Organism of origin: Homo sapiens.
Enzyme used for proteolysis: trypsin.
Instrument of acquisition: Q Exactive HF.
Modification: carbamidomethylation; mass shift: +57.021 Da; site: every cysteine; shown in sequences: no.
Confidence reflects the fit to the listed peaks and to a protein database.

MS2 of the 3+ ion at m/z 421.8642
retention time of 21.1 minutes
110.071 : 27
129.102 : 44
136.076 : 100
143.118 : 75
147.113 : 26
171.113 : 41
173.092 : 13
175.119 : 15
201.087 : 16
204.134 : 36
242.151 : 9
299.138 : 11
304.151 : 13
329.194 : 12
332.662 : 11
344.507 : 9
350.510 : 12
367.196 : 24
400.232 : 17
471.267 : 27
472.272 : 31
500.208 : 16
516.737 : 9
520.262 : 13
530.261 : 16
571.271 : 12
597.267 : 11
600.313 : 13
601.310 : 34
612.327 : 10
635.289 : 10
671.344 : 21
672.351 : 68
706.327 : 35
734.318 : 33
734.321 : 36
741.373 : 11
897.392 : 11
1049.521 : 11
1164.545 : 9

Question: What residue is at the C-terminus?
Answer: K = lysine.

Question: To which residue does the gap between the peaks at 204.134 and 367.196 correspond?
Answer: Difference 163.062, in line with tyrosine (Y) (residue mass 163.063).

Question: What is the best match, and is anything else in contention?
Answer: [+42.0106]-GDERPHYYGK
Posterior probability: 0.99
Other contenders: nothing close

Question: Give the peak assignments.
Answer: y1 147.113, y2 204.134, y3 367.196, y4 530.261, y8 1049.521, y8^3+ 350.510, y9 1164.545, b4 500.208, b5 597.267, b5^2+ 299.138, b6 734.321, b7 897.392, y1-H2O 129.102, a6 706.327, int(ERPH) 520.262, H immonium 110.071, Y immonium 136.076
Apparently also in the isolation window: GLAEAAGPR, 2+, precursor 421.23. Ions: b2 171.113, y1 175.119, b3 242.151, y3 329.194, y4 400.232, y5 471.267, y6 600.313, y7 671.344